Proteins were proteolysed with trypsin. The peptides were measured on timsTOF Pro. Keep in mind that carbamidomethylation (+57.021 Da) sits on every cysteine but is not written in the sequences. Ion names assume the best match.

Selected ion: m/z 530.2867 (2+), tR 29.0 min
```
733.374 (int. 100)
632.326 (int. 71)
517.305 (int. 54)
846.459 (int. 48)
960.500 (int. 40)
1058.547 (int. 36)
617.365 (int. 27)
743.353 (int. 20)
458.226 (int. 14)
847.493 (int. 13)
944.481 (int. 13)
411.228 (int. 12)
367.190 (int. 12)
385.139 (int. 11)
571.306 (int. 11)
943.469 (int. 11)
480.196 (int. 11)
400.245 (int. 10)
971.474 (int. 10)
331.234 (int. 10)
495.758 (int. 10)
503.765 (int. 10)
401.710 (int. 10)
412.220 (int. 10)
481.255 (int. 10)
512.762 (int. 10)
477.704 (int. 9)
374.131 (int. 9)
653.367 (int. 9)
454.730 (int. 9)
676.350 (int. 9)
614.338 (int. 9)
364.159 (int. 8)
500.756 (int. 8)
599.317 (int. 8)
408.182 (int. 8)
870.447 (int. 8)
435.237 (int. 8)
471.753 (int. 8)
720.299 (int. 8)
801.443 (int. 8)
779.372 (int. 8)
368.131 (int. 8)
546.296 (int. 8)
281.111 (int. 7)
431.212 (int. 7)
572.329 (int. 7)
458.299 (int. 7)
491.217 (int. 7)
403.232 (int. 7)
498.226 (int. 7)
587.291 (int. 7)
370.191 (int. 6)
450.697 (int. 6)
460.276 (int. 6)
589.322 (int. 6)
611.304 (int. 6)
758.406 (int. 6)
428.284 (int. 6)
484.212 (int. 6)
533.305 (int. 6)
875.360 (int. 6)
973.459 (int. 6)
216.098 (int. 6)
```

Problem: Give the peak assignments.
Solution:
y3	331.234
y7(2+)	367.190
b4-NH3	411.228
y4	460.276
y9-H2O(2+)	471.753
y6	632.326
y7	733.374
y8	846.459
y9-NH3	943.469
y9	960.500

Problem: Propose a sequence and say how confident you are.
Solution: VNLTN(+0.98)GEIAK
ID confidence: very high, 99%

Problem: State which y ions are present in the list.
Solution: y3, y4, y6, y7, y8 and y9.

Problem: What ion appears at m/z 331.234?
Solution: The m/z 331.234 peak is y3, meaning the last 3 residues (IAK), charge 1+.

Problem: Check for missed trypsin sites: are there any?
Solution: None were missed.